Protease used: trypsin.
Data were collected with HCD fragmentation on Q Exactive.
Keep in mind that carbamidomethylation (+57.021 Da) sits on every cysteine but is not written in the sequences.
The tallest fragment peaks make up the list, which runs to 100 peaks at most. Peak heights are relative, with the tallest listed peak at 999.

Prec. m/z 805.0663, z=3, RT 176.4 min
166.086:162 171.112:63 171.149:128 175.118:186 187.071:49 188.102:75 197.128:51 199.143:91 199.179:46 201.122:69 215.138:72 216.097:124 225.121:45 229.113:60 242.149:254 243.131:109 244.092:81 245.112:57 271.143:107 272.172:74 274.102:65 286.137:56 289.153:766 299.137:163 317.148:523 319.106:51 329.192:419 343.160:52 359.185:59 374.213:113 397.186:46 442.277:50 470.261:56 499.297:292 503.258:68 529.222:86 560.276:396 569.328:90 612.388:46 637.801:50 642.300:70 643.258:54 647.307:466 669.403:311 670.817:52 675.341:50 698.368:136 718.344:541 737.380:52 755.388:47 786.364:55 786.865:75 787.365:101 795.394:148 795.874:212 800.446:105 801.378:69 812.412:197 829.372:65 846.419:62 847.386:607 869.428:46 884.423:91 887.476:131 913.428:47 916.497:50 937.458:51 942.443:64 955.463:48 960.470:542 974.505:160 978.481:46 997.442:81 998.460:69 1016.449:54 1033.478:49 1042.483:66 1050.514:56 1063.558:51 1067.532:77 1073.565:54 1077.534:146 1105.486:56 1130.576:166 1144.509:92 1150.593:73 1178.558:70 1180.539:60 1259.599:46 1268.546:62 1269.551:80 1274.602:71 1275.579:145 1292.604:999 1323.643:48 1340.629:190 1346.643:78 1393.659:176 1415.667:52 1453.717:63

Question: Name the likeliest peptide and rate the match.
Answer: IQLDVENPSASEGILEASGEAQR
How sure: very high
Close rivals: none

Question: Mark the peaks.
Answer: 175.118: y1; 216.097: ASG internal; 225.121: b2-NH3; 242.149: b2; 274.102: SEG internal; 343.160: VEN internal; 374.213: y3; 470.261: b4; 503.258: y4; 529.222: PSASEG internal; 560.276: y5; 569.328: b5; 647.307: y6; 698.368: b6; 718.344: y7; 812.412: b7; 829.372: y8-H2O; 847.386: y8; 960.470: y9; 978.481: b9-H2O; 1050.514: b10-NH3; 1067.532: b10; 1130.576: y11; 1340.629: b13; 1346.643: y13; 1453.717: b14

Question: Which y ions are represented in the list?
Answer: y1, y3, y4, y5, y6, y7, y8, y9, y11 and y13.

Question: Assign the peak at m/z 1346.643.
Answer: At m/z 1346.643 the ion is y13, which denotes the last 13 residues (SEGILEASGEAQR), charge 1+.